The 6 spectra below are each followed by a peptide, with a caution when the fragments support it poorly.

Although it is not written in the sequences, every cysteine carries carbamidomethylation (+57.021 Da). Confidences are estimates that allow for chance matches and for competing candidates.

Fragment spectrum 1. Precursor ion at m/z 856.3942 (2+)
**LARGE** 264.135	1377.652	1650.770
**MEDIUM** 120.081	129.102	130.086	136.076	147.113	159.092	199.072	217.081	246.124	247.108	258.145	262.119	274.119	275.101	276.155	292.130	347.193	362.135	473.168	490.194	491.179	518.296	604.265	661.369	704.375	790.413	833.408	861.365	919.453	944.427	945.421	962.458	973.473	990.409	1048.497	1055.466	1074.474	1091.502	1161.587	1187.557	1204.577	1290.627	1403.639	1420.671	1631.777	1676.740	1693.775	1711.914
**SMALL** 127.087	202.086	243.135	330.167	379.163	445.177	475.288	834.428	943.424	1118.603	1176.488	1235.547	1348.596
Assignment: QYSELEEEWK(+43.01)AEK
Probability: 90%
Next best: none
PTMs: carbamylation on K10
Measured neutral mass: 1710.774 Da
Peak annotations:
y(1) +K	147.11
y(2) +E	276.16
y(3) +A	347.19
y(4) +K(+43.01)	518.30
y(5) +W	704.38
y(6) +E	833.41
y(7) +E	962.46
y(8) +E	1091.50
y(9) +L	1204.58
y(11) +SE	1420.67
b(2) +QY	292.13
b(3) +S	379.16
y(1)-H2O	129.10
y(1)-NH3	130.09
y(2)-H2O	258.15
y(3)-NH3	330.17
y(7)-NH3	945.42
y(8)-NH3	1074.47
y(9)-NH3	1187.56
y(11)-NH3	1403.64
b(2)-H2O	274.12
b(2)-NH3	275.10
b(3)-NH3	362.14
b(4)-H2O	490.19
b(4)-NH3	491.18
b(5)-NH3	604.27
b(7)-H2O	861.37
b(8)-H2O	990.41
b(9)-H2O	1176.49
a(2)	264.14
internal SE-H2O	199.07
internal SE	217.08
internal EL	243.14
Y immonium	136.08
W immonium	159.09

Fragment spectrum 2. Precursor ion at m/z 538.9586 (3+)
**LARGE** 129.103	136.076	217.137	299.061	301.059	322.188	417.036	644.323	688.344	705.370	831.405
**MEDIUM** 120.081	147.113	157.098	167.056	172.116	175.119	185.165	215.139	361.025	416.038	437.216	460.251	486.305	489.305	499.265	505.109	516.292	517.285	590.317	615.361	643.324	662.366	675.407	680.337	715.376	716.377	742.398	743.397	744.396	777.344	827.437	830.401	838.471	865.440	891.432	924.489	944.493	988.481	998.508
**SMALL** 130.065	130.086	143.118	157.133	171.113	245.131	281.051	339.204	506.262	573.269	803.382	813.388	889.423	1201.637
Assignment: not identified
Measured neutral mass: 1613.854 Da

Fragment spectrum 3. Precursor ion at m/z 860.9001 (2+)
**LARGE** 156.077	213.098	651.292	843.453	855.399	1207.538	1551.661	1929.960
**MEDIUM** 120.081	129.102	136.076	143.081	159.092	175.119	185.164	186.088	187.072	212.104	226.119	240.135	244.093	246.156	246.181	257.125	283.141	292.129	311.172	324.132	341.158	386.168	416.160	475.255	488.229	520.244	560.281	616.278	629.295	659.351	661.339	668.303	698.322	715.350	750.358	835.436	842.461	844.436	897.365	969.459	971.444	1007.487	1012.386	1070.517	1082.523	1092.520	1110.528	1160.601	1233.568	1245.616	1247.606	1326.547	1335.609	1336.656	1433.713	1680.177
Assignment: AANEKDGGDLVYFQGH
Probability: 99%
Next best: none
PTMs: none
Measured neutral mass: 1719.786 Da
Peak annotations:
y(1) +H	156.08
y(2) +G	213.10
y(3) +Q	341.16
y(4) +F	488.23
y(5) +Y	651.29
y(6) +V	750.36
y(10)	1092.52
y(11) +D	1207.54
b(2) +AA	143.08
b(3) +N	257.13
b(4) +E	386.17
b(6) +KD	629.30
b(10)	971.44
b(11) +V	1070.52
b(12) +Y	1233.57
y(3)-NH3	324.13
b(7)-H2O	668.30
F immonium	120.08
Y immonium	136.08

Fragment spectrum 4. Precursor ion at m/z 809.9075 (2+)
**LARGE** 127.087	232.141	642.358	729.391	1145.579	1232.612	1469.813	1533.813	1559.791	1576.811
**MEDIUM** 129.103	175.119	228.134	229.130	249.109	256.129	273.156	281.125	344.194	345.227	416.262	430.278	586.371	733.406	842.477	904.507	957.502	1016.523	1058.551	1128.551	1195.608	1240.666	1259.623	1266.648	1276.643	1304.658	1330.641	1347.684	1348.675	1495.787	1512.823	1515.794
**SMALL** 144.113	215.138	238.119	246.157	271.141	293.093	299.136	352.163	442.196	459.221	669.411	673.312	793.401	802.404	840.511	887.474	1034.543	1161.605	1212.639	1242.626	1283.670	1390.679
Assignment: KGSEANCREVAAAVR with an M+1 precursor
Probability: 70%
Next best: something else (confidence 30%)
Measured neutral mass: 1617.800 Da (M+1 peak)
Peak annotations:
y(1) +R	175.12
y(3) +AV	345.23
y(4) +A	416.26
y(6) +VA	586.37
y(10)	1145.58
b(3) +KGS	273.16
y(10)-NH3	1128.55
b(3)-NH3	256.13

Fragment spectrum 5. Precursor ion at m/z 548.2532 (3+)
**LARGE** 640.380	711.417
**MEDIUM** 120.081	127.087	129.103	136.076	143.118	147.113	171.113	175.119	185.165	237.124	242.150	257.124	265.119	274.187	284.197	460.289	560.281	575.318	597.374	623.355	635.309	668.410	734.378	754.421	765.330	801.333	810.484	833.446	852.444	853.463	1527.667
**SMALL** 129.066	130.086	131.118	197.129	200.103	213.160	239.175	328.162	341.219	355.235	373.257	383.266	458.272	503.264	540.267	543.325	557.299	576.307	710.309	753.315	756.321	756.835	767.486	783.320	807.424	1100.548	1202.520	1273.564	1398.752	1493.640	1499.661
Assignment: LGAQACQLSDDSVVR with an aluminium ion in place of three protons (+23.958 Da) (unlocalised)
Probability: 90%
Next best: none
Measured neutral mass: 1641.738 Da
Peak annotations:
y(1) +R	175.12
y(2) +V	274.19
y(3) +V	373.26
y(4) +S	460.29
y(5) +D	575.32
y(7) +SD(+23.96)	801.33
y(10) +CQL	1202.52
y(14) 2+	765.33
b(2) +LG	171.11
b(3) +A	242.15
y(5)-H2O	557.30
y(7)-H2O	783.32
y(14)-H2O 2+	756.32
a(2)	143.12
internal GAQ	257.12
internal GAQA	328.16

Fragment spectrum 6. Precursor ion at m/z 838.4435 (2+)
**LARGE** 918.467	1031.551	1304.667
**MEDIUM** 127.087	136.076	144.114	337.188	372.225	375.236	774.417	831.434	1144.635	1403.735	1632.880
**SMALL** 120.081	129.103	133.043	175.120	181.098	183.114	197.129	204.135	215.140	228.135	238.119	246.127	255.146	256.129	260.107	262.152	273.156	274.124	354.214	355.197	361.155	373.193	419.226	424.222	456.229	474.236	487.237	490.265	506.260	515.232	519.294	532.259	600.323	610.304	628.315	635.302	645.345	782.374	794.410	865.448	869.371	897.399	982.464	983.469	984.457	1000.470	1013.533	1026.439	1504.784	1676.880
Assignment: K(+43.01)TVCIISGGNIDLSR
Probability: 80%
Next best: (+43.01)-KTVCIISGGNIDLSR (confidence 10%)
Too few site-determining ions to place the modification firmly.
Measured neutral mass: 1674.872 Da
Peak annotations under the best match:
y(1) +R	175.12
y(2) +S	262.15
y(3) +L	375.24
y(4) +D	490.27
y(7) +GNI	774.42
y(8) +G	831.43
y(9) +S	918.47
y(10) +I	1031.55
y(11) +I	1144.64
y(12) +C	1304.67
y(13) +V	1403.74
y(14) +T	1504.78
b(2) +K(+43.01)T	273.16
b(3) +V	372.23
b(4) +C	532.26
b(5) +I	645.35
y(10)-H2O	1013.53
b(2)-H2O	255.15
b(2)-NH3	256.13
b(3)-H2O	354.21
b(3)-NH3	355.20
b(4)-NH3	515.23
b(5)-NH3	628.32
a(1)	144.11
internal NI	228.14
internal CI-CO	246.13
internal VC	260.11
internal CI	274.12
internal TVC	361.16
internal VCI	373.19
internal TVCI	474.24
C(cam) immonium	133.04

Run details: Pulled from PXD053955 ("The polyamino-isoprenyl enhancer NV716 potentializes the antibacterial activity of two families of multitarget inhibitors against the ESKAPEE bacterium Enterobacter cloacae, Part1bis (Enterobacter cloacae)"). Sample from Enterobacter cloacae. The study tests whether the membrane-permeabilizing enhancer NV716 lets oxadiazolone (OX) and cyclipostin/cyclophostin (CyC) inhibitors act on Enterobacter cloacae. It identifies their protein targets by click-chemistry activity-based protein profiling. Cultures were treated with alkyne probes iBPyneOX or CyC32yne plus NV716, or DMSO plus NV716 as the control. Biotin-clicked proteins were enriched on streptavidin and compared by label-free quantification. Peptides were generated by digestion with trypsin. The experiment used Q Exactive Plus as its mass spectrometer. Peaks come from MaxQuant's processed lists, in which most multiply charged fragments are given as 1+.